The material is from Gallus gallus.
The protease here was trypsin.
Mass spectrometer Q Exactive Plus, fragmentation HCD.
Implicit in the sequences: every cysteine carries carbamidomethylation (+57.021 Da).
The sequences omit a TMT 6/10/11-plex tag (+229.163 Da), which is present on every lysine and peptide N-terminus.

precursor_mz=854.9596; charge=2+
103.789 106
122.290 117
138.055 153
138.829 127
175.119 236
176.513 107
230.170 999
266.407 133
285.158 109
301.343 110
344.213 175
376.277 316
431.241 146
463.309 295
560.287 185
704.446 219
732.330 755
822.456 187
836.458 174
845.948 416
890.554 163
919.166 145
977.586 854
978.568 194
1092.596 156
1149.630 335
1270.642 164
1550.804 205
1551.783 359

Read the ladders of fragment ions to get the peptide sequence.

The precursor at m/z 854.9596, charge 2+, has a neutral mass of 1707.905 Da.

y series, read from the C-terminus, beginning at water plus a proton (19.018):
y1 376.277: +357.259 = K(+229.16)
y2 463.309: +87.032 = S
y4 704.446: +241.137 = a gap that fits L/I + Q (order open)
y6 890.554: +186.108 = a gap that fits S + V (order open)
y7 977.586: +87.032 = S
y8 1092.596: +115.010 = possibly D
y9 1149.630: +57.034 = G
From the last y ion up to MH+: 559.28 = a gap, left open

b series, N-terminal residue first, counted from a proton (1.007):
b1 344.213: +343.206 = N with the terminal +229.16
b2 431.241: +87.028 = S
b3 560.287: +129.046 = E
b5 732.330: +172.043 = a gap that fits D + G (order open)

These singly charged ions give only part of the sequence: NSEG{115.010}S{186.108}{241.137}SK.

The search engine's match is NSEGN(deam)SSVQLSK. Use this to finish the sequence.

N(deam) accounts for the 115.010 gap (calc. 115.027).
SV accounts for the 186.108 gap (calc. 186.100).
QL accounts for the 241.137 gap (calc. 241.143).
Its calculated mass is 1707.904 Da, and the precursor gives 1707.905.

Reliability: almost certain, 99%
Peak labels:
230.170  intact tag
344.213  b1
376.277  y1
431.241  b2
463.309  y2
560.287  b3
704.446  y4
732.330  b5
845.948  prec-H2O++
890.554  y6
977.586  y7
1092.596  y8
1149.630  y9